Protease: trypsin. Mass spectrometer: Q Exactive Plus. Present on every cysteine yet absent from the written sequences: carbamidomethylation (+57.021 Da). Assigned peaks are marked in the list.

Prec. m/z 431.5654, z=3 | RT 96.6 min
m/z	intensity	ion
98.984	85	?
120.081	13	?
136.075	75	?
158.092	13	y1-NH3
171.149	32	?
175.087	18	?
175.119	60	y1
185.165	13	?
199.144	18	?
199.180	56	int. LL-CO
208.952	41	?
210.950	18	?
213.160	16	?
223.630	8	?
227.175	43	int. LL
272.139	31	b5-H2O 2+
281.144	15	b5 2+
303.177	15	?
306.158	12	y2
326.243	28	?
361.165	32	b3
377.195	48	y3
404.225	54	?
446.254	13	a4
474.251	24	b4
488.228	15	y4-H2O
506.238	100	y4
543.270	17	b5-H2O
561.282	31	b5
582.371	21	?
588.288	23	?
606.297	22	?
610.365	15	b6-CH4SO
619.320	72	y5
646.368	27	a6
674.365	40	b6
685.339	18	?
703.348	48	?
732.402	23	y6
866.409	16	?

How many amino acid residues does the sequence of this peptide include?
It contains 11 residues.

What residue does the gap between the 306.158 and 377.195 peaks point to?
The gap equals 71.037 and corresponds to alanine (A), which has a residue mass of 71.037.

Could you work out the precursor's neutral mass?
1291.674 Da, calculated as (m/z − 1.00728) × 3.

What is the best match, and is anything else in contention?
RGM[Oxidation]ISLLEAMR (near certain, 99%)